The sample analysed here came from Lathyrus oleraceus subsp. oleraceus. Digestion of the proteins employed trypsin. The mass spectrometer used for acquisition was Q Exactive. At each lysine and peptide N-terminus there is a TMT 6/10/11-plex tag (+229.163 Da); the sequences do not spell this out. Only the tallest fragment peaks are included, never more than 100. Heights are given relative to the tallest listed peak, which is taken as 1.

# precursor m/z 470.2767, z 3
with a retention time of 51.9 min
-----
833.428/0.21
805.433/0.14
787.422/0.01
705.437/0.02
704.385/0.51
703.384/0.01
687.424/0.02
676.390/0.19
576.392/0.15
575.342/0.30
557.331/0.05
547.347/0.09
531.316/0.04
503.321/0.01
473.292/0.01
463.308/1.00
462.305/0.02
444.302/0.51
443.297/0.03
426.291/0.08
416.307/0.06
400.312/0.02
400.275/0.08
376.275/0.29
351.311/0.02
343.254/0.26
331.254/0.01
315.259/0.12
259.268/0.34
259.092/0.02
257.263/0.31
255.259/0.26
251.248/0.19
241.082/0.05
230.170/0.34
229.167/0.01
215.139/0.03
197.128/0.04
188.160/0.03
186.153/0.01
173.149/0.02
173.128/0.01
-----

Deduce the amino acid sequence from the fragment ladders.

With m/z 470.2767 and charge 3+, the precursor has a neutral mass of 1407.808 Da.

y ladder (C-terminus first), start = water + proton (19.018):
y1 376.275: +357.257 = K(+229.16)
y2 463.308: +87.033 = S
y3 576.392: +113.084 = L/I
y4 705.437: +129.045 = E
End of the y ladder to MH+: 703.38 = an open gap

From a start of one proton (1.007), the b ions read from the N-terminal end:
b1 343.254: +342.247 = L/I with the terminal +229.16
b2 444.302: +101.048 = T
b3 575.342: +131.040 = M
b4 704.385: +129.043 = E
b5 833.428: +129.043 = E
From the end of the b ladder to the whole peptide (MH+, less water): 557.38 = an open gap

So the match is LTMEEISK, and its mass works out to 1407.805 Da. The masses do not tell L from I, so that choice is not read from the ladders.

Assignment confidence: 99%
Peak identities:
  230.170 tag ion
  241.082 int(EE-H2O)
  259.092 int(EE)
  315.259 a1
  343.254 b1
  376.275 y1
  416.307 a2
  426.291 b2-H2O
  444.302 b2
  463.308 y2
  547.347 a3
  557.331 b3-H2O
  575.342 b3
  576.392 y3
  676.390 a4
  687.424 y4-H2O
  704.385 b4
  705.437 y4
  805.433 a5
  833.428 b5